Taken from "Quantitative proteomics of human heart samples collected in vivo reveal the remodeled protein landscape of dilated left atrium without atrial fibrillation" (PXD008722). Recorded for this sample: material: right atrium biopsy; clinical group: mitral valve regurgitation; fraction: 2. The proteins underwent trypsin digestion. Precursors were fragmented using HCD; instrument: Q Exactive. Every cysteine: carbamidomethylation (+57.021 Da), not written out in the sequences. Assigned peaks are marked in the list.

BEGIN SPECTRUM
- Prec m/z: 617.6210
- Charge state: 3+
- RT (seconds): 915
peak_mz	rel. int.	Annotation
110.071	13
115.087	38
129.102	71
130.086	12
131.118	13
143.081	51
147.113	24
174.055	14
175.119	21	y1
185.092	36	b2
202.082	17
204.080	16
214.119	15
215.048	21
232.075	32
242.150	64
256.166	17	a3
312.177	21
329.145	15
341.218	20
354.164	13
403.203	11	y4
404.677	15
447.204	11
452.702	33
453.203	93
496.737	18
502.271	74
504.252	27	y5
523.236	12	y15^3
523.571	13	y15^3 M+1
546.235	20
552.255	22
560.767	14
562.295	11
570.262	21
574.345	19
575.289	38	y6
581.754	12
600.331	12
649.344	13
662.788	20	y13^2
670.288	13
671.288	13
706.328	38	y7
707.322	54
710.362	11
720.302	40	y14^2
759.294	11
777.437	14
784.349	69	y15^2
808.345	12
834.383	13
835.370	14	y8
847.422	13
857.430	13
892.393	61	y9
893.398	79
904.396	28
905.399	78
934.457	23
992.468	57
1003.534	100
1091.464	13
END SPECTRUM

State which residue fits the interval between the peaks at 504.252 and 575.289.
A residue mass of 71.037, that of alanine (A), matches the observed gap of 71.037.

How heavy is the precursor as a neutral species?
Neutral mass = 3 × (m/z − 1.00728) = 1849.841 Da.

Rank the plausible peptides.
1. (ac)-AAVKDSCGKGEMATGNGR - 0.99
Further peaks fit a co-eluting peptide: IQVWHEEHR (2+), giving b2 242.15, y2 312.18, b3 341.22, y4 570.26, y5 707.32, y6 893.40, y7 992.47